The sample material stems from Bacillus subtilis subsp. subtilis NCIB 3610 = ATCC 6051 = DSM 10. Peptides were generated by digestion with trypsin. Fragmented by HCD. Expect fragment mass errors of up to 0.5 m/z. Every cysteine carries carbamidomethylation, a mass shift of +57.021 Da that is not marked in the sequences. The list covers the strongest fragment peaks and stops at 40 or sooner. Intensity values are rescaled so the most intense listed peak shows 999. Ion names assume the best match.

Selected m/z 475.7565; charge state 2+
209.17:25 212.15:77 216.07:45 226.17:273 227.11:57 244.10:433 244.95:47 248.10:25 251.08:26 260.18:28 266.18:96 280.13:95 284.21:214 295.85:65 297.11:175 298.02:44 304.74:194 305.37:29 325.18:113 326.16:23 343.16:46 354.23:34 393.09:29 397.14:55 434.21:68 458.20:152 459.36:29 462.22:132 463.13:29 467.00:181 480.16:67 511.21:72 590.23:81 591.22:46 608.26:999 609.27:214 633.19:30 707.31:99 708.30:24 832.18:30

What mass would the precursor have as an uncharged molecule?
949.498 Da, calculated as (m/z − 1.00728) × 2.

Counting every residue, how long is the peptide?
Residue count: 8.

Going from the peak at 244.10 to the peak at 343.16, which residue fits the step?
The gap comes to 99.06. The residue that fits is valine (V), residue mass 99.07.

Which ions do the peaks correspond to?
y2 284.21, y3 397.14, y4 511.21, y5 608.26, y5 2+ 304.74, y6 707.31, y6 2+ 354.23, b2 244.10, b3 343.16, y2-H2O 266.18, y5-H2O 590.23, b3-H2O 325.18, a2 216.07, p-H2O 2+ 467.00, y5 M+1 609.27, y6 M+1 708.30

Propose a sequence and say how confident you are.
ENVPNIHK
Estimated confidence: almost certain

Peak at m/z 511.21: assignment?
The peak at m/z 511.21 is y4: the last 4 residues (NIHK), charge 1+.